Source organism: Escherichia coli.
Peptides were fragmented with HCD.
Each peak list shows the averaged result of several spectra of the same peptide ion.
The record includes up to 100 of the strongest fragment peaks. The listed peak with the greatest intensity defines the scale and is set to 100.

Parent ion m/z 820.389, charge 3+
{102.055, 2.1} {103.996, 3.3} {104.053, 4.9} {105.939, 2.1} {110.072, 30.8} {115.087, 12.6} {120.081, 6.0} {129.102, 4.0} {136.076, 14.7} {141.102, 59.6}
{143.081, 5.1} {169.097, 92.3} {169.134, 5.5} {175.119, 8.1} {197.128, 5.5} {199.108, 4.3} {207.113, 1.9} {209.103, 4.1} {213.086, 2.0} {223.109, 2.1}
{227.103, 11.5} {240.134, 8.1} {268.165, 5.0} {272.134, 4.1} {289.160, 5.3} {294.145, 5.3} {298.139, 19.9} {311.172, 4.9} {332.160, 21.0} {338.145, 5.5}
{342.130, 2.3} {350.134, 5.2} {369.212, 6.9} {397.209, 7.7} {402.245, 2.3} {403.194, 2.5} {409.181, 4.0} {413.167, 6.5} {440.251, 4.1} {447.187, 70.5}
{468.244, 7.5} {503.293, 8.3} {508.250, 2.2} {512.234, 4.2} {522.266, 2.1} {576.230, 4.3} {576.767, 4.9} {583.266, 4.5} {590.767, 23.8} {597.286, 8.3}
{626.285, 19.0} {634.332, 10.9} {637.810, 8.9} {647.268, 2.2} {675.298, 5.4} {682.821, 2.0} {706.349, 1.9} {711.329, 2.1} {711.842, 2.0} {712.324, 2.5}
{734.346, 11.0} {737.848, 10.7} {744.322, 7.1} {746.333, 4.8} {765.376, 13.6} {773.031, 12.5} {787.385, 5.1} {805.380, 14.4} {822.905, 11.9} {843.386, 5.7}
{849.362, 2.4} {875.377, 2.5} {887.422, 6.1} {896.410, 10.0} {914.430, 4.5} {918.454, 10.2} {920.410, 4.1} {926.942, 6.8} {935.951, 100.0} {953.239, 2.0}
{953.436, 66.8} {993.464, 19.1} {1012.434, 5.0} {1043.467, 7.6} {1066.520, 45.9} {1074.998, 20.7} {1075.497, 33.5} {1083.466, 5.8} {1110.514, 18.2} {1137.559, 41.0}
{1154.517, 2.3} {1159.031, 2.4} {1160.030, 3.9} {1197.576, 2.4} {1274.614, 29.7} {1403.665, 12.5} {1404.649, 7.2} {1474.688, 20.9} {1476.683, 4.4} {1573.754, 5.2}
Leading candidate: (carb)-VPAYDPEAVAEHAIGMMMTLNR - very strong
Mods: carbamylation on the N-terminus
Molecular formula: C105H167N29O33S3
Theoretical neutral mass: 2458.1443 Da
Share of listed intensity explained: 80%
Bond coverage: 21 of 21
Order not shown by the fragments: none
Assigned peaks:
935.951 → y17++
169.097 → int(PA)
447.187 → int(PAYD)
953.436 → y8
141.102 → int(PA-CO)
1066.520 → y9
1137.559 → y10
1075.497 → y19++ M+1
110.072 → immonium H
1274.614 → y11
332.160 → int(PAY)
1474.688 → y13
1074.998 → y19++
298.139 → int(PEA)
993.464 → y18++
1110.514 → y20++
136.076 → immonium Y
765.376 → y6
115.087 → a1
773.031 → y21+++
1403.665 → y12
822.905 → y15++
227.103 → int(PE)
634.332 → y5
737.848 → y13++
896.410 → y7
637.810 → y11++
597.286 → int(PEAVAE)
503.293 → y4
240.134 → b2
175.119 → y1
397.209 → int(PEAV)
468.244 → int(PEAVA)
1404.649 → y12 M+1
926.942 → y17-H2O++
413.167 → int(DPEA)
887.422 → y16++
338.145 → int(AEH)
289.160 → y2
1573.754 → y14
350.134 → int(AYD)
787.385 → y14++
143.081 → b1
311.172 → b3
104.053 → immonium M
199.108 → int(PE-CO)
209.103 → int(HA)
272.134 → y2-NH3
409.181 → int(AEHA)
1159.031 → y21++
402.245 → y3
342.130 → int(DPE)
102.055 → immonium E
213.086 → int(DP)